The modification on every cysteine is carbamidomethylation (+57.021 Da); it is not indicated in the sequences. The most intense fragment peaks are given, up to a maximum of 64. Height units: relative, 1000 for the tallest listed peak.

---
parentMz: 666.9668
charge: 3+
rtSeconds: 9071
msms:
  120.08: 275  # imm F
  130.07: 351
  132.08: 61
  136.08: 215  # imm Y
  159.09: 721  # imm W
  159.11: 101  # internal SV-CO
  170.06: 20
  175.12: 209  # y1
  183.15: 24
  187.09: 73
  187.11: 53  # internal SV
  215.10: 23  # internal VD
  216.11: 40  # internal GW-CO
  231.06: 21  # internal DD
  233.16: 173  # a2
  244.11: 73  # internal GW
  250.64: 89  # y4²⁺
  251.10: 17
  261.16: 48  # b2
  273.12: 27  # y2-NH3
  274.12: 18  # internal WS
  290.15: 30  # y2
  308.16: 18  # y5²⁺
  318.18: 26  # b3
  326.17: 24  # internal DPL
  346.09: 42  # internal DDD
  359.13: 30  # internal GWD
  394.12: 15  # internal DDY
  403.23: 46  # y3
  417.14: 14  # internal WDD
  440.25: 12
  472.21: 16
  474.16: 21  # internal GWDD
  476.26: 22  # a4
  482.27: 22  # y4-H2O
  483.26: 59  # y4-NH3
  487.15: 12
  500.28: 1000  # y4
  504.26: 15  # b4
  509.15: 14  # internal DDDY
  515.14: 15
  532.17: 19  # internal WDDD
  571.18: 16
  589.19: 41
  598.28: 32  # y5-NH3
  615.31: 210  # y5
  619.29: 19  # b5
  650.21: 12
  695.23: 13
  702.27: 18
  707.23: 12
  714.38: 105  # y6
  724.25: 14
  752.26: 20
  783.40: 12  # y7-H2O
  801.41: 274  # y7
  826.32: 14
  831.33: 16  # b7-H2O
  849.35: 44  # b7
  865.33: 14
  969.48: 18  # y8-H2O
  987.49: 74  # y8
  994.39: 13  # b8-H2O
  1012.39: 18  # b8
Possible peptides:
1) FLGWDDDYWSVDPLDR | almost certain
Calculated mass: 1997.8796 Da; Bonds covered: 13 of 15; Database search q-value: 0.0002; From protein: Gelsolin (GSN, P06396); Protein positions: 760-775; Taxon: Homo sapiens; Termini: one end was not made by the enzyme; Residues whose order the peaks leave open: F1-L2

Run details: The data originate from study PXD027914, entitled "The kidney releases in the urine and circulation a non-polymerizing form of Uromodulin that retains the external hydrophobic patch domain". The material is from Homo sapiens. Recorded for this sample: material: urine; method: Orbitrap Exploris 480, FAIMS 3 compensation voltages, 180 min gradient. Protein cleavage by trypsin. The data were collected using HCD fragmentation.